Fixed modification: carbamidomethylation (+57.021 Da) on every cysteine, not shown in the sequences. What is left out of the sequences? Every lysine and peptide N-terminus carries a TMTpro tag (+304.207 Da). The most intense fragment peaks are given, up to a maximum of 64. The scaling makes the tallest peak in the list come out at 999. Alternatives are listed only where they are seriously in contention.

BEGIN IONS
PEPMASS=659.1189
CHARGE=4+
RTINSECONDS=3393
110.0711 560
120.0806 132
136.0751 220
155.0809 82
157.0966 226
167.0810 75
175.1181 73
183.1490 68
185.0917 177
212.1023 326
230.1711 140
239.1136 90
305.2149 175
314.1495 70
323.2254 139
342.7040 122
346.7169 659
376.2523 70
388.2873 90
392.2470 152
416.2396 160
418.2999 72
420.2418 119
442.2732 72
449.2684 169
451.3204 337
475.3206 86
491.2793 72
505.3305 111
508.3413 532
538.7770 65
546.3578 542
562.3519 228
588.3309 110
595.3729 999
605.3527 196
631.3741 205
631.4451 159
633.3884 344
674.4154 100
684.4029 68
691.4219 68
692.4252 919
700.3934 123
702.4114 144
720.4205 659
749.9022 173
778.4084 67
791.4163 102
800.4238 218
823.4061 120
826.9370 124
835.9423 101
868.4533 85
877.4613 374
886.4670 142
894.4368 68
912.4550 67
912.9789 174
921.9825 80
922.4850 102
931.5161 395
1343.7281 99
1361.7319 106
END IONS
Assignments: y1 (451.3204); y2 (508.3413); y3 (595.3729); y4 (692.4252); y4++ (346.7169); b1 (392.2470); b2 (505.3305); b3 (562.3519); b4 (633.3884); b5 (720.4205); b7 (931.5161); b11 (1361.7319); b12++ (749.9022); b13++ (800.4238); b14++ (835.9423); b15++ (886.4670); b16++ (921.9825); y4-H2O (674.4154); b5-H2O (702.4114); b11-H2O (1343.7281); b13-H2O++ (791.4163); b14-H2O++ (826.9370); b15-H2O++ (877.4613); b16-H2O++ (912.9789); internal SP-CO (157.0966); internal SP-H2O (167.0810); internal SP (185.0917); internal PN (212.1023); internal HT (239.1136); immonium H (110.0711); immonium F (120.0806); whole tag (305.2149); b16++ M+1 (922.4850)
Interpretation: SIGASPNPFSVHTATAVPSGK
Conf.: high, 99%
Theoretical neutral mass: 2632.4470 Da; Precursor error: -0.2 ppm; Explained intensity: 71%; Organism: Homo sapiens; Precursor neutral mass: 2632.446 Da; Order not shown by the fragments: P6-N7, P8-V11

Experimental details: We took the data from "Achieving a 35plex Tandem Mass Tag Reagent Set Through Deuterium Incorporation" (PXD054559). Species: Homo sapiens. Sample conditions: material: cells. Peptides were produced with trypsin as the protease. Peptide fragmentation: HCD.